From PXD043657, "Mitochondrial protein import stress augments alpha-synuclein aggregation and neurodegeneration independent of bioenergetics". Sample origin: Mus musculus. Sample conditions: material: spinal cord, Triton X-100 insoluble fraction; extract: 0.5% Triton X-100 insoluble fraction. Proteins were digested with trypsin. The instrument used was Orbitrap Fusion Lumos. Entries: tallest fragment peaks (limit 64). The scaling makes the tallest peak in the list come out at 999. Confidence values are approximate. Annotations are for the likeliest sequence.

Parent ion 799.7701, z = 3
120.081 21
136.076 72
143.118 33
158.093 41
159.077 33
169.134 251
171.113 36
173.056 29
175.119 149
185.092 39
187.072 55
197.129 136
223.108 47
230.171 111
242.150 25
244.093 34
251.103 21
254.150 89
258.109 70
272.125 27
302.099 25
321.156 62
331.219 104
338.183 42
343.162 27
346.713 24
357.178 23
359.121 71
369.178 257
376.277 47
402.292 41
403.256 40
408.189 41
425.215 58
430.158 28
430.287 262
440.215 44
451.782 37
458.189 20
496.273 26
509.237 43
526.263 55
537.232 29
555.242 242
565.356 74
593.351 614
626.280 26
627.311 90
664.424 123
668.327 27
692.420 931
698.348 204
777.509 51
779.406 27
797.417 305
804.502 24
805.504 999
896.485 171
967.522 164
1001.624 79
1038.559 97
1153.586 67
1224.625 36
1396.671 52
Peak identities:
mz,ion
175.119,y1
338.183,y2
425.215,y3
526.263,y4
627.311,y5
698.348,y6
797.417,y7
896.485,y8
967.522,y9
1038.559,y10
1153.586,y11
1224.625,y12
1396.671,y14
331.219,b1
430.287,b2
593.351,b3
692.420,b4
805.504,b5
1001.624,b7
158.093,y1-NH3
321.156,y2-NH3
408.189,y3-NH3
509.237,y4-NH3
779.406,y7-H2O
402.292,a2
565.356,a3
664.424,a4
777.509,a5
143.118,int(AV-CO)
159.077,int(DA-CO)
169.134,int(PV-CO)
171.113,int(AV)
173.056,int(GD)
187.072,int(DA)
197.129,int(PV)
223.108,int(SY-CO)
242.150,int(AAV)
244.093,int(GDA)
251.103,int(SY)
254.150,int(PVG)
258.109,int(ADA)
272.125,int(VGD)
302.099,int(DAD)
343.162,int(VGDA)
357.178,int(DAAV)
359.121,int(GDAD)
369.178,int(PVGD)
440.215,int(PVGDA)
555.242,int(PVGDAD)
136.076,imm. Y
230.171,tag ion
ID: (tmt)-TVYVLPVGDADAAVVATTSYR
Probability: 0.99
Modifications: a TMT 6/10/11-plex tag on the N-terminus
Calculated monoisotopic mass: 2396.2790 Da
Bond coverage: 18 of 20
Protein: MAP6 domain-containing protein 1 (Map6d1, Q14BB9)
Precursor neutral mass: 2396.288 Da